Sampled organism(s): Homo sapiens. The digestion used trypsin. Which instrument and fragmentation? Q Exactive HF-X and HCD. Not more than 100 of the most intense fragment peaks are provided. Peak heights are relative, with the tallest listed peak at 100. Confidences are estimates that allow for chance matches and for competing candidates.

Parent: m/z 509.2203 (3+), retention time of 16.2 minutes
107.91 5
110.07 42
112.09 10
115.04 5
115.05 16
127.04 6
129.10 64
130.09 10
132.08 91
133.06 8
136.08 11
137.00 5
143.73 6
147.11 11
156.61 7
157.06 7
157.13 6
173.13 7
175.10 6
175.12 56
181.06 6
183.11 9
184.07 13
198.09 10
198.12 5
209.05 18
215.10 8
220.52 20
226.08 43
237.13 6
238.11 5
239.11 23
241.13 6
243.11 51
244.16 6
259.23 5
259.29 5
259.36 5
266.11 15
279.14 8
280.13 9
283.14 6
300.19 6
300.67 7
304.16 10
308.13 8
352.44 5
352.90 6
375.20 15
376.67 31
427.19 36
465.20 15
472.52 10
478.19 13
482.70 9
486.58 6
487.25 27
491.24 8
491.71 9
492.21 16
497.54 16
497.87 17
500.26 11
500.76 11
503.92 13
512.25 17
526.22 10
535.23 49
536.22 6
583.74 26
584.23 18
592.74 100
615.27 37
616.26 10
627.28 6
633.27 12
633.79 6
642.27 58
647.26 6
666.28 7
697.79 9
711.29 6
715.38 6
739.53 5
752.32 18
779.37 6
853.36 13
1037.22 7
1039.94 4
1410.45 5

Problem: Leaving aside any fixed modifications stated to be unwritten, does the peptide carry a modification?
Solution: No, none to report.

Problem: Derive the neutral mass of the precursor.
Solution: The expression (m/z − 1.00728) × 3 evaluates to 1524.639 Da.

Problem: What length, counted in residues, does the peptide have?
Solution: 13 amino acid residues.

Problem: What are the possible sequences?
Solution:
- NQVDSETHCHAER, confident

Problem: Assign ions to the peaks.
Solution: 110.07 immonium H, 112.09 immonium R-17, 175.12 y1, 215.10 internal VD, 226.08 b2-17, 239.11 internal TH, 243.11 b2, 304.16 y2, 375.20 y3, 376.67 y6^2, 427.19 y7^2, 482.70 y8-18^2, 491.71 y8^2, 512.25 y4, 526.22 b5-18, 535.23 y9^2, 583.74 y10-18^2, 584.23 y10-17^2, 592.74 y10^2, 615.27 y5, 633.27 y11-18^2, 642.27 y11^2, 697.79 y12-17^2, 752.32 y6, 853.36 y7

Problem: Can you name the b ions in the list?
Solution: b2.

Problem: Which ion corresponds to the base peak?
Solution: m/z 592.74: y10^2, the last 10 residues (DSETHCHAER), charge 2+.

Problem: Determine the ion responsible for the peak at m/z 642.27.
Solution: m/z 642.27 is labelled y11^2, which refers to the last 11 residues (VDSETHCHAER), charge 2+.